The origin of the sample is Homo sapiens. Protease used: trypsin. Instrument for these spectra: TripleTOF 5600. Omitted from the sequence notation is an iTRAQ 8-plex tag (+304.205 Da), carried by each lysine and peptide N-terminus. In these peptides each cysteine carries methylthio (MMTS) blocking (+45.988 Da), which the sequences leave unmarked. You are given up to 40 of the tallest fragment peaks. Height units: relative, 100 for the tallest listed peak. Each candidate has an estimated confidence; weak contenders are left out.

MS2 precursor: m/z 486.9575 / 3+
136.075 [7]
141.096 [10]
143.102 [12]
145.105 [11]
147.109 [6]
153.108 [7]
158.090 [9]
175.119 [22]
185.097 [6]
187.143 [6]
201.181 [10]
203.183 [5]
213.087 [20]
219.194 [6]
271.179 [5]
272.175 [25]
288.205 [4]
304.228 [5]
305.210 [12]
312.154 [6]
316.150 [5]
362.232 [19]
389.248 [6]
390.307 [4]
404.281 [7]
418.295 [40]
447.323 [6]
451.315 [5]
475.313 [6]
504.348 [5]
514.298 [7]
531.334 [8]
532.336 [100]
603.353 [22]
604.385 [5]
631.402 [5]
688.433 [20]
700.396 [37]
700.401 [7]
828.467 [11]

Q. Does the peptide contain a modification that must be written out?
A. No, there is none to report.

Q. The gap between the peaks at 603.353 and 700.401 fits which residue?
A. Subtraction gives 97.048, which matches the residue mass of proline (P) (97.053).

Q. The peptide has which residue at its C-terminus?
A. R, arginine.

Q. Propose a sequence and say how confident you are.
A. {"LNVGAPDVTLR": "99%"}

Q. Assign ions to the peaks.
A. 158.090 -> y1-NH3+, 175.119 -> y1+, 213.087 -> int(PD), 271.179 -> y2-NH3+, 288.205 -> y2+, 312.154 -> int(PDV), 316.150 -> int(DVT), 389.248 -> y3+, 390.307 -> a1+, 418.295 -> b1+, 504.348 -> a2+, 532.336 -> b2+, 603.353 -> y5+, 631.402 -> b3+, 688.433 -> b4+, 700.401 -> y6+, 828.467 -> y8+

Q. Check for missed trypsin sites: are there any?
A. No missed cleavages.

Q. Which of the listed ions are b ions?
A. b1, b2, b3 and b4.

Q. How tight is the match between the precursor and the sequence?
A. The theoretical value, m/z 486.9576, yields a relative error of -0.1 ppm.